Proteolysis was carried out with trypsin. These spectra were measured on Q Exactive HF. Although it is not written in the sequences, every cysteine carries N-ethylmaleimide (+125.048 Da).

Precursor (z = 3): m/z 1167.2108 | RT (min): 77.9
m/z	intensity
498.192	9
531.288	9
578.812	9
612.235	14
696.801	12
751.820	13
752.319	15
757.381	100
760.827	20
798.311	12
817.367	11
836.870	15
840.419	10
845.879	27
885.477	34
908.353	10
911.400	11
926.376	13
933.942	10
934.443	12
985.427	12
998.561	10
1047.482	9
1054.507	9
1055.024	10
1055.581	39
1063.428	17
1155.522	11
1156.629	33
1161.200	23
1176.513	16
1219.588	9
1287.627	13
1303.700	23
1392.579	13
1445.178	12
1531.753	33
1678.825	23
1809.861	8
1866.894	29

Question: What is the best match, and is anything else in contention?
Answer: EGSSHNWQHITDQIGMFCFTGLKPEQVER
Conf.: 99%

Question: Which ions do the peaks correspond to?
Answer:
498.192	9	b5
531.288	9	y4
578.812	9	y10^2
612.235	14	b6
696.801	12	b12^2
751.820	13	b13-18^2
752.319	15	b13-17^2
757.381	100	y6
760.827	20	b13^2
798.311	12	b7
817.367	11	b14^2
836.870	15	b15-18^2
840.419	10	n/a
845.879	27	b15^2
885.477	34	y7
908.353	10	b8-18
911.400	11	b16^2
926.376	13	b8
933.942	10	y15^2
934.443	12	y15^2 M+1
985.427	12	n/a
998.561	10	y8
1047.482	9	n/a
1054.507	9	y17^2
1055.024	10	n/a
1055.581	39	y9
1063.428	17	b9
1155.522	11	n/a
1156.629	33	y10
1161.200	23	parent-18^3
1176.513	16	b10
1219.588	9	n/a
1287.627	13	y21^2
1303.700	23	y11
1392.579	13	b12
1445.178	12	n/a
1531.753	33	y12
1678.825	23	y13
1809.861	8	y14
1866.894	29	y15

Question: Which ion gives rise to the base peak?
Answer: m/z 757.381 is assigned as y6, that is, the last 6 residues (PEQVER), charge 1+.

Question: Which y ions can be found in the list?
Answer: y4, y6, y7, y8, y9, y10, y11, y12, y13, y14, y15, y17 and y21.

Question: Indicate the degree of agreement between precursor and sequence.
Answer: Theory gives m/z 1167.2101; the error is then +0.6 ppm.